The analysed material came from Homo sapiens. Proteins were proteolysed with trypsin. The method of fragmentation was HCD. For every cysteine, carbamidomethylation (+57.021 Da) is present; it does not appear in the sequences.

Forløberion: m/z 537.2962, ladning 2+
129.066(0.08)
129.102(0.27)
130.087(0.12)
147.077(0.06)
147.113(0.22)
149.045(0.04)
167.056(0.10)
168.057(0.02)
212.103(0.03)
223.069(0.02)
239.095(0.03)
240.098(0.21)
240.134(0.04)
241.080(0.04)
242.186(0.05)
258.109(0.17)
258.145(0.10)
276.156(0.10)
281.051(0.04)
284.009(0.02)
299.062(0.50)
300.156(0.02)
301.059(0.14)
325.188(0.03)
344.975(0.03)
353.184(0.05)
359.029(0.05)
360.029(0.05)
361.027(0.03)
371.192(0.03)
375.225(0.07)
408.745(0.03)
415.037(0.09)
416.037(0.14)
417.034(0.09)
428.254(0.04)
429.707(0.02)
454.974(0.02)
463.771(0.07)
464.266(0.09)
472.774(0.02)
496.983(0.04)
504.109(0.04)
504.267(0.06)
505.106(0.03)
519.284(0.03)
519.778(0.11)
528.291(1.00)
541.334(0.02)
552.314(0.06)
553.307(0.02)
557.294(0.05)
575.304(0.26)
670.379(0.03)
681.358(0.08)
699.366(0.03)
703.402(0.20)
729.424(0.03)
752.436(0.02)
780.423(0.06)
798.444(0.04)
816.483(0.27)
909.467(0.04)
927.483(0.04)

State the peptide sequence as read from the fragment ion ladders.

In neutral form, the 2+ precursor at m/z 537.2962 has a mass of 1072.578 Da.

y ladder, read from the C-terminal end, beginning with water plus a proton (19.018):
y1 147.113: +128.095 = K
y2 276.156: +129.043 = E
y3 375.225: +99.069 = V
y4 504.267: +129.042 = E
y5 575.304: +71.037 = A
y6 703.402: +128.098 = K
y7 816.483: +113.081 = L/I
Gap from the last y ion to MH+: 257.10 = a gap that may be A + W, or C(+57.02) + P, or E + Q (this step gives no order)

b ladder (N-terminus first), start = proton (1.007):
b2 258.109: +257.102 = a gap that may be A + W, or C(+57.02) + P, or E + Q (this step gives no order)
b3 371.192: +113.083 = L/I
b? 699.366: +328.174 = a stretch that the mass alone does not identify
b? 798.444: +99.078 = V
b? 927.483: +129.039 = E
(MH+ - H2O) less the final b ion: 128.09 = K

That gives [257.102]LKAEVEK; these steps do not settle the rest. L stands for leucine or isoleucine, which have the same mass.

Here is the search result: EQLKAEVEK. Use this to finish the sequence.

Gap 257.102 -> EQ (257.101)
Total: 1072.576 Da calculated, 1072.578 Da from the precursor.

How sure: firm, 99%
Peaks accounted for: 129.102 [y(1)-H2O]; 130.087 [y(1)-NH3]; 147.113 [y(1)]; 240.098 [b(2)-H2O]; 241.080 [b(2)-NH3]; 242.186 [LK internal]; 258.109 [b(2)]; 258.145 [y(2)-H2O]; 276.156 [y(2)]; 300.156 [AEV internal]; 353.184 [b(3)-H2O]; 371.192 [b(3)]; 375.225 [y(3)]; 408.745 [y(7) 2+]; 428.254 [KAEV internal]; 463.771 [y(8)-H2O 2+]; 464.266 [y(8)-NH3 2+]; 472.774 [y(8) 2+]; 504.267 [y(4)]; 528.291 [precursor-H2O 2+]; 552.314 [b(5)-H2O]; 557.294 [y(5)-H2O]; 575.304 [y(5)]; 681.358 [b(6)-H2O]; 699.366 [b(6)]; 703.402 [y(6)]; 780.423 [b(7)-H2O]; 798.444 [b(7)]; 816.483 [y(7)]; 909.467 [b(8)-H2O]; 927.483 [b(8)]